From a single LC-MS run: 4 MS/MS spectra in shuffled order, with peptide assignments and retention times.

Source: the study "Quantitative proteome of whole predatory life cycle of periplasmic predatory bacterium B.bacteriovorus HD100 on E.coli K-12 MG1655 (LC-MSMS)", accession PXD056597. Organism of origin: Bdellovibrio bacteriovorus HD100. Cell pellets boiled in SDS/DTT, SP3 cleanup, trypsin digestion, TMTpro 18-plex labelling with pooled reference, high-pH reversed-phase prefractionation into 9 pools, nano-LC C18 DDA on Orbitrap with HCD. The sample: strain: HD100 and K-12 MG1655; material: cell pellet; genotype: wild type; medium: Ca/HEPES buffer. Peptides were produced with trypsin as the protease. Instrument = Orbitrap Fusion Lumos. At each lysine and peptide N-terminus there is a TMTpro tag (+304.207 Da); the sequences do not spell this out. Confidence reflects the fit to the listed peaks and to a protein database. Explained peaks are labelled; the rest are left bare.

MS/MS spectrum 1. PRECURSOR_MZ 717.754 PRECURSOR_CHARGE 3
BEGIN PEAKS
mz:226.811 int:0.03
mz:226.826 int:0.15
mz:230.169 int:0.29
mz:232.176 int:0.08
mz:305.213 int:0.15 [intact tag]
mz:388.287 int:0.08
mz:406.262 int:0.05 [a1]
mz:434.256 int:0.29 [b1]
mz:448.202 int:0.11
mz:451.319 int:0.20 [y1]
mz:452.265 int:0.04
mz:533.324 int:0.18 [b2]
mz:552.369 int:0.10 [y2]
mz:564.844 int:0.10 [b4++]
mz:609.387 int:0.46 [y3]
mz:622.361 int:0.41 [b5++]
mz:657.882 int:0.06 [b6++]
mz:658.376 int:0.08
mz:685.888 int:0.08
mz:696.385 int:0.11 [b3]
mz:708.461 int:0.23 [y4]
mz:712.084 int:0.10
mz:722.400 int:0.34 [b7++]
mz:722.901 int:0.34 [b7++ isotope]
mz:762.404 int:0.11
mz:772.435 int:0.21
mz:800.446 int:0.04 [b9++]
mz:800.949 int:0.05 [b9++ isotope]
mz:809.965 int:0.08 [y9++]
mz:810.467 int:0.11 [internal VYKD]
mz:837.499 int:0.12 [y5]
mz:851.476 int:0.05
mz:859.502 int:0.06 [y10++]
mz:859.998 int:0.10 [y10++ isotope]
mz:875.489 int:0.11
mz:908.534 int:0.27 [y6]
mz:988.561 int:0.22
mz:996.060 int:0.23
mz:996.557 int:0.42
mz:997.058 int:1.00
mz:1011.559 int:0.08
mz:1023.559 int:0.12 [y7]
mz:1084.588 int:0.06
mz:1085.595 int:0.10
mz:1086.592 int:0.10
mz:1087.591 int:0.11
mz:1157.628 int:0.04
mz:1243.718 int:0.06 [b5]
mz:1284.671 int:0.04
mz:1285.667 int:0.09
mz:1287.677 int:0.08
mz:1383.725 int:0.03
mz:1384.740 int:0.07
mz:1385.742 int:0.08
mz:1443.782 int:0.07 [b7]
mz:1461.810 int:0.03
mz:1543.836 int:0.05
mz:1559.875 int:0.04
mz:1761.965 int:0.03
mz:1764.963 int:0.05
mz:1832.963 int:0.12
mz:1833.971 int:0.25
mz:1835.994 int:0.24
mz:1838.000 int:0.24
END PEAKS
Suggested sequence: EVYKDAEVGTK (confidence 99%)
RT: 52.5 min

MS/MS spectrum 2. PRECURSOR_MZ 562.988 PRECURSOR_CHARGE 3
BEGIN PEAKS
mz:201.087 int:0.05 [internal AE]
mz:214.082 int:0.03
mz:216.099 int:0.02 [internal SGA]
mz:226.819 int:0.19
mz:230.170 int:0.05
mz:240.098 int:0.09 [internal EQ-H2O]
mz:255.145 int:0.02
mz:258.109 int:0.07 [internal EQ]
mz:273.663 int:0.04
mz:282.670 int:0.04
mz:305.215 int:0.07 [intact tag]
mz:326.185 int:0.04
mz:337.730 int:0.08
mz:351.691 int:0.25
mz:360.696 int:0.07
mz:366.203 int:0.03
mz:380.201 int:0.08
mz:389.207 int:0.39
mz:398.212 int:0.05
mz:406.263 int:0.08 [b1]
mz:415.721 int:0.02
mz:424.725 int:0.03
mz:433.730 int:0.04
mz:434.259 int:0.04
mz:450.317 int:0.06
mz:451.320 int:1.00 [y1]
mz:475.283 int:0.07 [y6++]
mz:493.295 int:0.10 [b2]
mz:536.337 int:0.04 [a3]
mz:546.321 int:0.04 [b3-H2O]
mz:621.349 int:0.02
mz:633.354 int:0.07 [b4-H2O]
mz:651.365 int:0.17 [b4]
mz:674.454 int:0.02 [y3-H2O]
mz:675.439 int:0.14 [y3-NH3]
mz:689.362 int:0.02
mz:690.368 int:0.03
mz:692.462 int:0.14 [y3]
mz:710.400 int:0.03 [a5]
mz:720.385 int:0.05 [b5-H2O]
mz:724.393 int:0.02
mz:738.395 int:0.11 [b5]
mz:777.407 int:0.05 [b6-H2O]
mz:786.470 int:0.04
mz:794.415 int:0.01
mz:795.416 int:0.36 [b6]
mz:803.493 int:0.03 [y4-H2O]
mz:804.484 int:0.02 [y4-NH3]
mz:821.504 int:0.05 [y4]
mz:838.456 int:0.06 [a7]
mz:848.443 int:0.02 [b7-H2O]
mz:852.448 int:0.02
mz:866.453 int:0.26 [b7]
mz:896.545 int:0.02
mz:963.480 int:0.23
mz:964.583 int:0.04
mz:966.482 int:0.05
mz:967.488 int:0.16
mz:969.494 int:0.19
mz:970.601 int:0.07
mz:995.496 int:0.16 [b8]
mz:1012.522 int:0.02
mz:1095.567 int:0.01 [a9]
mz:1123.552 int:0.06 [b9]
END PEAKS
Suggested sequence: TSASSGAEQIK (confidence 99%)
RT: 42.4 min

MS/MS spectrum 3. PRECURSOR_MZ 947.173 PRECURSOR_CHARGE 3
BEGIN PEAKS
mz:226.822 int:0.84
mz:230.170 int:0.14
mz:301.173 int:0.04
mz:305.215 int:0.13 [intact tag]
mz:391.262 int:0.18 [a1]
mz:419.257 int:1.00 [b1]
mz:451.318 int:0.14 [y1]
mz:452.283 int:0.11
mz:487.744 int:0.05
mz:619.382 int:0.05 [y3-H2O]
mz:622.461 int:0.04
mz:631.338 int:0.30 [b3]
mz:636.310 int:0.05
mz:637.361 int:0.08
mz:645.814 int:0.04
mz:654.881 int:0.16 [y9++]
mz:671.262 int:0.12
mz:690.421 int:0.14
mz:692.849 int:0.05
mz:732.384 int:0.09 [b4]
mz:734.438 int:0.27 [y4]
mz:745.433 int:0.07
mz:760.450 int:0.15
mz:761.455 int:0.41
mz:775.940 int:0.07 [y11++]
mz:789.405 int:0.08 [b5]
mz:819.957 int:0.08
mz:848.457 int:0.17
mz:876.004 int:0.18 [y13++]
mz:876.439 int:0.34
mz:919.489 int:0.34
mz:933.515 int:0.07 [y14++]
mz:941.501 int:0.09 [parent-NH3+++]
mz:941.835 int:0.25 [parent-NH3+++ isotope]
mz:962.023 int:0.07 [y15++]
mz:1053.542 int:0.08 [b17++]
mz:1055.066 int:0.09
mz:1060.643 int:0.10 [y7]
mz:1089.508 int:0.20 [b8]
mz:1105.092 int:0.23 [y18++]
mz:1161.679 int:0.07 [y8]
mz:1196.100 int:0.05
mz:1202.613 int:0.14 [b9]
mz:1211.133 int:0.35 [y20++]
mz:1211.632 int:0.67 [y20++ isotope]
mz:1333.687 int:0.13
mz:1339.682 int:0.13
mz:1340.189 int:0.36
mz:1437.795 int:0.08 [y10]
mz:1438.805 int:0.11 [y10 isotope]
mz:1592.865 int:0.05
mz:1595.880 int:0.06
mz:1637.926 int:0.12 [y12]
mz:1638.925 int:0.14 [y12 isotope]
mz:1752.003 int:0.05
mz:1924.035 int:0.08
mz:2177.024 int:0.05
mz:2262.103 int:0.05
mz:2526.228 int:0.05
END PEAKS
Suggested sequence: NPDTGQGDISIEFTGLRPGEK (confidence 99%)
RT: 70.5 min

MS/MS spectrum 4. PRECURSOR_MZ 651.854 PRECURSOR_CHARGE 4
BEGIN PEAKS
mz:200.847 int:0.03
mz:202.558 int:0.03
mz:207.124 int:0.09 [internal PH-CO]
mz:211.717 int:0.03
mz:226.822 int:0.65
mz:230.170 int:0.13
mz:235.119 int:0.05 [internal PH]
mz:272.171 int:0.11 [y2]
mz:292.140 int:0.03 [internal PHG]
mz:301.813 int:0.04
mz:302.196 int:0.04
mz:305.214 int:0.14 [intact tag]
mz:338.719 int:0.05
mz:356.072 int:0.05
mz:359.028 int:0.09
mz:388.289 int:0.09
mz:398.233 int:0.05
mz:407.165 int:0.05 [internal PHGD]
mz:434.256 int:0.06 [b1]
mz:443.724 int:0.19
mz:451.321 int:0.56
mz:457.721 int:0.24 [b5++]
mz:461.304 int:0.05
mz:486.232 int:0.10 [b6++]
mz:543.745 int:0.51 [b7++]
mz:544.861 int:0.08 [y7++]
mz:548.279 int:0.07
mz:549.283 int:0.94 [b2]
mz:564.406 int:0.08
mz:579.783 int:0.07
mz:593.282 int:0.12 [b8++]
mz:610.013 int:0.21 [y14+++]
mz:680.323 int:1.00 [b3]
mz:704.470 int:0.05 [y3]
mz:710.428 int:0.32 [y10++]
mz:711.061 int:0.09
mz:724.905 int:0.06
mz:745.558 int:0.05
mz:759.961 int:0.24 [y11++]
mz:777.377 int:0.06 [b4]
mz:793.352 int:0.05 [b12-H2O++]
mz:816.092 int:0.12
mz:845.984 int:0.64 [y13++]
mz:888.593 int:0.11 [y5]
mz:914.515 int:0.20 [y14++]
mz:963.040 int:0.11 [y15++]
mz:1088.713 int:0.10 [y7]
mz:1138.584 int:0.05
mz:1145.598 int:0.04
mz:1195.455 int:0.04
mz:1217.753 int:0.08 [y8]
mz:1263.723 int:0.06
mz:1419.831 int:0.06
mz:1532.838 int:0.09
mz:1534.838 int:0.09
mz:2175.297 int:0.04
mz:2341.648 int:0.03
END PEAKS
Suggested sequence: EDMPHGDVTTESLALKPR (confidence 99%)
RT: 59.2 min